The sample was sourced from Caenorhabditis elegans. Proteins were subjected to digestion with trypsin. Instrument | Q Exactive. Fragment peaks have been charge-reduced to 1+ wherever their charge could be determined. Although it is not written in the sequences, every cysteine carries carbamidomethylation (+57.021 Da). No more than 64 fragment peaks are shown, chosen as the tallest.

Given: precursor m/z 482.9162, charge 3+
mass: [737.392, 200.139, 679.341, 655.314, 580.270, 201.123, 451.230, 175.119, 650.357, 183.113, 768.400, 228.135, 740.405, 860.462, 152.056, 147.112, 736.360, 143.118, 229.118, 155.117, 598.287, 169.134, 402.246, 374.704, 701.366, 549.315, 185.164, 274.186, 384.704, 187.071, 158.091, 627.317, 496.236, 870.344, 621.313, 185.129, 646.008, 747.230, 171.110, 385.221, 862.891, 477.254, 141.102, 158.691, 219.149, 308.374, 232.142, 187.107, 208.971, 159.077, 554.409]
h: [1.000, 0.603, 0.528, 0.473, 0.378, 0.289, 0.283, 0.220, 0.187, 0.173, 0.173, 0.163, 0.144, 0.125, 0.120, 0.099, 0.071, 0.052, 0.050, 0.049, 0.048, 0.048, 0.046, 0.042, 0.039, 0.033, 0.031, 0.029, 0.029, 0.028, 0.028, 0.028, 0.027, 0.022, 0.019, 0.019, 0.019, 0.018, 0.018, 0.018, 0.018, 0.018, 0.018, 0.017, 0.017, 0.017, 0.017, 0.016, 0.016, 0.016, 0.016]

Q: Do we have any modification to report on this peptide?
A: No, none.

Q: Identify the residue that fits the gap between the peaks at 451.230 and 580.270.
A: For a gap of 129.040, the match is glutamate (E), with residue mass 129.043.

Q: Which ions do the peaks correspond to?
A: 175.12 y1 +R, 451.23 y3 +FE, 580.27 y4 +E, 679.34 y5 +V, 655.31 b7, 768.40 b8 +I, 384.70 b8(2+), 158.09 y1-NH3, 627.32 a7, 740.41 a8

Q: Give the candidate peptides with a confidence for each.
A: GRPTGEGIVEFER (prob. 99%)

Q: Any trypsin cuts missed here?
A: There are none.